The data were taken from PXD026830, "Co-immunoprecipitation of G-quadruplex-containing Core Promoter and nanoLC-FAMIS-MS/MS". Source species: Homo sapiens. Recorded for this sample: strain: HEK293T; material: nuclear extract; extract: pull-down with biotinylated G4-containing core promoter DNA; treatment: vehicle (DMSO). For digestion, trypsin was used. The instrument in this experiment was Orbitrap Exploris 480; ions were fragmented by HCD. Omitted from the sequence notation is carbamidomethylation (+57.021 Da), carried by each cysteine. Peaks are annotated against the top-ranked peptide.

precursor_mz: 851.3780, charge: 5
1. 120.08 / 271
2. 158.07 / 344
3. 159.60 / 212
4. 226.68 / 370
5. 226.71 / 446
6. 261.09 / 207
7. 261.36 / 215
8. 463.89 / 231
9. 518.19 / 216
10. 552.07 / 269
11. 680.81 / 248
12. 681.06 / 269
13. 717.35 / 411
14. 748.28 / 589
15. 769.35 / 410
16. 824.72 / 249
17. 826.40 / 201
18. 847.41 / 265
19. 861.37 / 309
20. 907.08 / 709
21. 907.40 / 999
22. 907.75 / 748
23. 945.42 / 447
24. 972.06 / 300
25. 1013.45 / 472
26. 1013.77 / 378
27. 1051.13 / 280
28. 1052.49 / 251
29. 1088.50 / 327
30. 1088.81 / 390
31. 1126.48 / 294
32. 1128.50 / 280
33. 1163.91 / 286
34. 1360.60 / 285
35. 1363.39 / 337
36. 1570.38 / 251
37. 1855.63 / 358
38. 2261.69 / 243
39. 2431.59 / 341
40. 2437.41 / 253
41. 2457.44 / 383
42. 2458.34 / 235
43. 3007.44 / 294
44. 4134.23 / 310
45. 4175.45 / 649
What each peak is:
* 717.35 = y6
* 907.08 = y22+++
* 1051.13 = y26+++
* 261.09 = b2 +ME
* 518.19 = b4 +EQ
* 748.28 = b6 +TE
* 861.37 = b7 +I
* 120.08 = immonium F
Putative peptide: MEEQTEILQNGFNPEEDKCNNCDQELNKKPQDETK
Confidence in the match: tentative
Other contenders: nothing close
Observed mass: 4251.854 Da